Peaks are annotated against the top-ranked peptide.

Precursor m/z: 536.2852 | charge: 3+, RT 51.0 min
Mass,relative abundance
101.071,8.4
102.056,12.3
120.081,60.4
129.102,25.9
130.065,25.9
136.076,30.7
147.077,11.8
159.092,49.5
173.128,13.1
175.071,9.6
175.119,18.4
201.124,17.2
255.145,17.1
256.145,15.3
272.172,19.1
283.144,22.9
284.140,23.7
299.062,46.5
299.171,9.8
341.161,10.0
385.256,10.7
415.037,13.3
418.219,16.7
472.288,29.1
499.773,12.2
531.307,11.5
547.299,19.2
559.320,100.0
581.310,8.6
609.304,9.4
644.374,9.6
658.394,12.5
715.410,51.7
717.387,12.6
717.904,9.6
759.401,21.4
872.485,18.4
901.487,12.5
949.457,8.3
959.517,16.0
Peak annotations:
ion	m/z
y5	559.320
imm. F	120.081
y7	715.410
imm. W	159.092
imm. Y	136.076
y4	472.288
int. PW	284.140
a2	283.144
y2	272.172
y1	175.119
int. SL	201.124
y2-NH3	255.145
int. PW-CO	256.145
int. SL-CO	173.128
y6	658.394
y8	901.487
y9^2+	499.773
int. SS-CO	147.077
y3	385.256
int. PWG	341.161
int. QGL	299.171
int. SS	175.071
b5	609.304
a5	581.310
imm. Q	101.071
b8	949.457
Leading candidate: FYQGLPWGVSSLPR, 99%
Modified residues: none | Theoretical neutral mass: 1605.8304 Da | Protein's organism: Homo sapiens | Precursor neutral mass: 1605.834 Da

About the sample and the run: The sample was taken from Homo sapiens. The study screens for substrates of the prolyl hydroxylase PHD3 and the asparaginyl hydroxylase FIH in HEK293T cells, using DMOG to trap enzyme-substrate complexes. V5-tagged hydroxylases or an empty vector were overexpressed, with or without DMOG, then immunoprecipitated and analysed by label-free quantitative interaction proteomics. The sample: strain: HEK293T; medium: DMEM with 10% fetal calf serum and 2 mM glutamine; method: Q Exactive, HCD, label-free. Proteins were digested with trypsin. The method of fragmentation was HCD.